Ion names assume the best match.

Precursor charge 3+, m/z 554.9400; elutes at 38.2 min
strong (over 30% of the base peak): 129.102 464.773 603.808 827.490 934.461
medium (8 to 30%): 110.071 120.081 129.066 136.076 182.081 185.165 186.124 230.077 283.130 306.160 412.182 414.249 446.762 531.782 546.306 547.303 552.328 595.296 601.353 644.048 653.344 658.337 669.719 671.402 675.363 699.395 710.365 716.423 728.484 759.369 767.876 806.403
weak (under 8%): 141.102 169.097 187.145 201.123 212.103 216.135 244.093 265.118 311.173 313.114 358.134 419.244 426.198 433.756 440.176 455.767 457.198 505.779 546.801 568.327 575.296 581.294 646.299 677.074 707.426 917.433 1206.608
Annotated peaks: [(306.160, "y2 +RM"), (419.244, "y3 +I"), (547.303, "y4 +Q"), (675.363, "y5 +Q"), (806.403, "y6 +M"), (934.461, "y7 +Q"), (531.782, "y8(2+) +K"), (575.296, "y9(2+) +S"), (1206.608, "y10 +G"), (603.808, "y10(2+)"), (653.344, "y11(2+) +V"), (710.365, "y12(2+) +N"), (767.876, "y13(2+) +D"), (129.066, "b2 +GA"), (244.093, "b3 +D"), (358.134, "b4 +N"), (658.337, "y5-NH3"), (917.433, "y7-NH3"), (595.296, "y10-NH3(2+)"), (759.369, "y13-NH3(2+)"), (440.176, "b5-NH3")]
Candidate: GADNVGSKQMQQIRM 99%
Calculated monoisotopic mass: 1661.7978 Da; Precursor mass error: +0.2 ppm; Bond coverage: 12 of 14

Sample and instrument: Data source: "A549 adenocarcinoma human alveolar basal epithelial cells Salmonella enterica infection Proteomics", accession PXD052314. Organisms in this study: Escherichia coli and Homo sapiens. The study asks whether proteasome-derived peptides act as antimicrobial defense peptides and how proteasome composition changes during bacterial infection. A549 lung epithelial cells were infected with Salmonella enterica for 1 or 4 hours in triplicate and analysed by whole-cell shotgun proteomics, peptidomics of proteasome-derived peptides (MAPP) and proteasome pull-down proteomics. The sample: strain: A549; material: cells. No protease was added before measurement. Instrument used: Orbitrap Exploris 480. Fragmentation used: HCD.